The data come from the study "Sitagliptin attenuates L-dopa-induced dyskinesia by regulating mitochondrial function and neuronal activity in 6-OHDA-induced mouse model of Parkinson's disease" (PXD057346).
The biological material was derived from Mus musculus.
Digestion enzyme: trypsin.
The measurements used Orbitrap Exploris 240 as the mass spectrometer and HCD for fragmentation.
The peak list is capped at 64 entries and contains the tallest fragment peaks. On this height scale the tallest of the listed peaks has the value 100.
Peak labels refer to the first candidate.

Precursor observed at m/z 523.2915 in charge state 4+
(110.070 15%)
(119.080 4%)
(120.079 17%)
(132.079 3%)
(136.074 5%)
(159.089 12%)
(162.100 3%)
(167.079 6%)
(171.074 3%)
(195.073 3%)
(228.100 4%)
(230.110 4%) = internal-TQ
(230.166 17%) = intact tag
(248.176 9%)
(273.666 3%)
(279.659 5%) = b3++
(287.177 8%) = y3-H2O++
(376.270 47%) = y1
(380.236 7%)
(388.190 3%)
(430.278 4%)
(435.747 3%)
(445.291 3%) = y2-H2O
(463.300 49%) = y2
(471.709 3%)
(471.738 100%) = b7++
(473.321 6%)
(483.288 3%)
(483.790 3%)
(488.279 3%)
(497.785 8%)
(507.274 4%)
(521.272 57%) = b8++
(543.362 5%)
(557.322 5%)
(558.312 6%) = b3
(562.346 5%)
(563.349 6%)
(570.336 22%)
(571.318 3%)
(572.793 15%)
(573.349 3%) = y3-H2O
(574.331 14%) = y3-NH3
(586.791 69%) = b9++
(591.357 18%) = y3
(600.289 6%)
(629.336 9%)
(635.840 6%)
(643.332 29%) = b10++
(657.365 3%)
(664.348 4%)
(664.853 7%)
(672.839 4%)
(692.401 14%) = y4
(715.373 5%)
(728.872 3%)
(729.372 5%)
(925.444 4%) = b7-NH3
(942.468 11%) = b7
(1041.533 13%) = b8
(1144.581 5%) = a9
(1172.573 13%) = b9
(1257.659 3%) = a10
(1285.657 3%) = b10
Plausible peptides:
  [TMT6plex]-GRDPTADVMLLTQSK[TMT6plex], confident
Modifications: a TMT 6/10/11-plex tag on the N-terminus and a TMT 6/10/11-plex tag on K15
Calculated monoisotopic mass: 2089.1607 Da
Explained intensity: 67%
Bonds covered: 9 of 14
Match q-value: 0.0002
Source protein: SAM and SH3 domain-containing protein 1 (Sash1, P59808)
Organism: Mus musculus
Order not shown by the fragments: G1-D3, P4-D7